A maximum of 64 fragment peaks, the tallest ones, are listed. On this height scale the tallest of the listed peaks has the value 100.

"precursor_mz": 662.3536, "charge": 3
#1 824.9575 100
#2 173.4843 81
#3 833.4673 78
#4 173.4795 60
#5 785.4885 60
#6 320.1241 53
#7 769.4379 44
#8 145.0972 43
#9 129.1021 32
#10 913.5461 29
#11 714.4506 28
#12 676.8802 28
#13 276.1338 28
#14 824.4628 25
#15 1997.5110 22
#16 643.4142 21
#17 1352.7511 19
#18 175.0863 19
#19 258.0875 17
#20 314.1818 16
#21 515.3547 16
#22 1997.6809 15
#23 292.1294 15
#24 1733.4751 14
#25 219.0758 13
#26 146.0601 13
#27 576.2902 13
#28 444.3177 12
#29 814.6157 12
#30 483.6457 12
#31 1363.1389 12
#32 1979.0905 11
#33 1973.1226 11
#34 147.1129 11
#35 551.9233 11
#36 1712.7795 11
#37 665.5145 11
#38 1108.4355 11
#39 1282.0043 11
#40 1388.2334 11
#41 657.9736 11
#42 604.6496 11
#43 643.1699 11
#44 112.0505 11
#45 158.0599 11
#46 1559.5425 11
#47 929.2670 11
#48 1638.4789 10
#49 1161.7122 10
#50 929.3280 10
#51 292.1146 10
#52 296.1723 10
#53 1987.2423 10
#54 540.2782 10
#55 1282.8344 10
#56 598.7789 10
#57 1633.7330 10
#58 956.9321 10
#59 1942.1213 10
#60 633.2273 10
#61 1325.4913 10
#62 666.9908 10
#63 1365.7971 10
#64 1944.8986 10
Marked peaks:
147.1129	y(1)
444.3177	y(4)
515.3547	y(5)
643.4142	y(6)
714.4506	y(7)
785.4885	y(8)
913.5461	y(9)
1352.7511	y(13)
676.8802	y(13)++
769.4379	y(15)++
833.4673	y(16)++
320.1241	b(2)
129.1021	y(1)-H2O
824.4628	y(16)-H2O++
824.9575	y(16)-NH3++
292.1294	a(2)
314.1818	internal-QGK
Peptide: TW[+31.9898]QGKPENVQAAQAALLK
Probability correct: 90%
Mods: dioxidation on W2 | Precursor mass error: +0.6 ppm | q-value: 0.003 | Protein: Fructose-bisphosphate aldolase 1, chloroplastic (ALDCHL, Q42690) | Measured neutral mass: 1984.039 Da | Order not shown by the fragments: T1-W2, G4-K5, P6-V9, A15-L17

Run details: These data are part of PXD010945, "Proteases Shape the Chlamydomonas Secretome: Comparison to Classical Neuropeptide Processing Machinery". The sample analysed here came from Chlamydomonas reinhardtii. The sample: material: soluble secretome of mating gametes; extract: SDS-PAGE gel slice, tryptic digest. Protease for the digest: trypsin. Spectra were recorded on Orbitrap Fusion using HCD fragmentation.